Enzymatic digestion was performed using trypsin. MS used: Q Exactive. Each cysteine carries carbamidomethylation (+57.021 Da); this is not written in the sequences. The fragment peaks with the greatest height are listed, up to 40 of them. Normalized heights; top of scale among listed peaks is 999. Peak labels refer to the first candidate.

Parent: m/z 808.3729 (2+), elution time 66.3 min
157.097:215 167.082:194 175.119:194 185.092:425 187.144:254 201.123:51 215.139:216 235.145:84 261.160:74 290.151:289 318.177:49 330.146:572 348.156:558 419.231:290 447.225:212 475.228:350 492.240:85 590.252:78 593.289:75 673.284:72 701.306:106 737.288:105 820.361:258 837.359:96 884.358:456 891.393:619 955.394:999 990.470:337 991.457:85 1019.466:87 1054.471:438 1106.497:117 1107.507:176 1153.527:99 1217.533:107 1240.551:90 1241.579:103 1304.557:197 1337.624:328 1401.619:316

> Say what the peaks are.
175.119 y1 | 475.228 y4 | 590.252 y5 | 737.288 y6 | 884.358 y7 | 955.394 y8 | 1054.471 y9 | 1217.533 y10 | 1304.557 y11 | 1401.619 y12 | 701.306 y12^2+ | 215.139 b2 | 820.361 y7-64 | 891.393 y8-64 | 990.470 y9-64 | 1153.527 y10-64 | 187.144 a2 | 157.097 int PS-28 | 167.082 int PS-18 | 185.092 int PS | 330.146 int PSY-18 | 348.156 int PSY | 447.225 int PSYV

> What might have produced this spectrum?
ITPSYVAFM[Oxidation]DNGER
Confidence in the match: very strong, 99%

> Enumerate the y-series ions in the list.
y1, y4, y5, y6, y7, y8, y9, y10, y11 and y12.

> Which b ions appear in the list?
b2.

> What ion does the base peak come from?
You are looking at y8 at m/z 955.394, which corresponds to the last 8 residues (AFMDNGER), charge 1+.